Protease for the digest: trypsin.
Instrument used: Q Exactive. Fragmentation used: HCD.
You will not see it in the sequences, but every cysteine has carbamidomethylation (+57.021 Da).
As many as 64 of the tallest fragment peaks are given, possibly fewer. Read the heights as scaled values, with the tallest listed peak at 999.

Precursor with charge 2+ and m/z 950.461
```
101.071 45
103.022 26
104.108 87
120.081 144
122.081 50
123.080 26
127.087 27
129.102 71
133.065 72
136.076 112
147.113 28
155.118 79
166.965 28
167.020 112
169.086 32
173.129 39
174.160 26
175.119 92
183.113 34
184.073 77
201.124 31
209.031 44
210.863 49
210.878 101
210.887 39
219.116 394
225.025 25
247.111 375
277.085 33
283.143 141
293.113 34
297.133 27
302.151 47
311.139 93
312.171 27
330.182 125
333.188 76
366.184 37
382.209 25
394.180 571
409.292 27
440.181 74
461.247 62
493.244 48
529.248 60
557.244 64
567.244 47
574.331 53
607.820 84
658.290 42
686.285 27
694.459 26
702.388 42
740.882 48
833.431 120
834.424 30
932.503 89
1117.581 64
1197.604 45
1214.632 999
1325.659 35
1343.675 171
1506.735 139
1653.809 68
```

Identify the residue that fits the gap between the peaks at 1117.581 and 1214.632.
The gap comes to 97.051. The residue that fits is proline (P), residue mass 97.053.

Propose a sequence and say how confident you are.
M[Oxidation]VFYEPGQVMQLQGTR (confidence 99%)

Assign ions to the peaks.
101.071: immonium Q
120.081: immonium F
136.076: immonium Y
175.119: y1
183.113: b2-CH4SO
219.116: a2
247.111: b2
283.143: internal PGQ
293.113: internal YE
311.139: internal FY
330.182: b3-CH4SO
333.188: y3
366.184: a3
382.209: internal PGQV
394.180: b3
440.181: internal FYE
461.247: y4
493.244: b4-CH4SO
529.248: a4
557.244: b4
574.331: y5
607.820: y11^2
658.290: a5
686.285: b5
702.388: y6
833.431: y7
932.503: y8
1117.581: y10
1197.604: y11-NH3
1214.632: y11
1325.659: y12-H2O
1343.675: y12
1506.735: y13
1653.809: y14

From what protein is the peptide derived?
Uncharacterized protein (BOX15_Mlig010735g2, A0A267H4Y3), residues 119 to 134; it is shared, with other genes numbering 2.